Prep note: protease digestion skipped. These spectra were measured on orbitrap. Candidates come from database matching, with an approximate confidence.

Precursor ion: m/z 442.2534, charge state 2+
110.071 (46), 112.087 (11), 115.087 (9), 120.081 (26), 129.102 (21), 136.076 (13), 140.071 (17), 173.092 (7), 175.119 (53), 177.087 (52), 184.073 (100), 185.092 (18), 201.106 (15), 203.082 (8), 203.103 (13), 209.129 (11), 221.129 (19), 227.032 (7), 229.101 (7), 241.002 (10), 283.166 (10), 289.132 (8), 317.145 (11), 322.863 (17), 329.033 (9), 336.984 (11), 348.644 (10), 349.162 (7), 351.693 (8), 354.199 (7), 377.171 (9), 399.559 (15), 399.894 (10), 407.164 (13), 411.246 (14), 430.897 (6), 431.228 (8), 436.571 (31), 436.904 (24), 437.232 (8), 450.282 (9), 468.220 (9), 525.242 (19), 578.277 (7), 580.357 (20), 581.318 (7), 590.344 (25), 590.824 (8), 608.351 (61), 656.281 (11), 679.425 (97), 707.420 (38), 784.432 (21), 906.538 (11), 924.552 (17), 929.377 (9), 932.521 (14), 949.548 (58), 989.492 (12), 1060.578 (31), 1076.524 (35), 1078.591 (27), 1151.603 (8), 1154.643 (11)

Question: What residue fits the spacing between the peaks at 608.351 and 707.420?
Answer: A gap of 99.069 fits valine (V), residue mass 99.068.

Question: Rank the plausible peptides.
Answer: VPRPASVSA [95%]

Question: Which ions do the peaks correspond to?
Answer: 177.087 (y2); 784.432 (y8); 450.282 (b4); 608.351 (b6); 707.420 (b7); 590.344 (b6-H2O); 580.357 (a6); 679.425 (a7); 112.087 (Imm-R-NH3)

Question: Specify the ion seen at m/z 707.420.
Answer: It is b7 at m/z 707.420: the first 7 residues (VPRPASV), charge 1+.

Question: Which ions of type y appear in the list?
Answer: y2 and y8.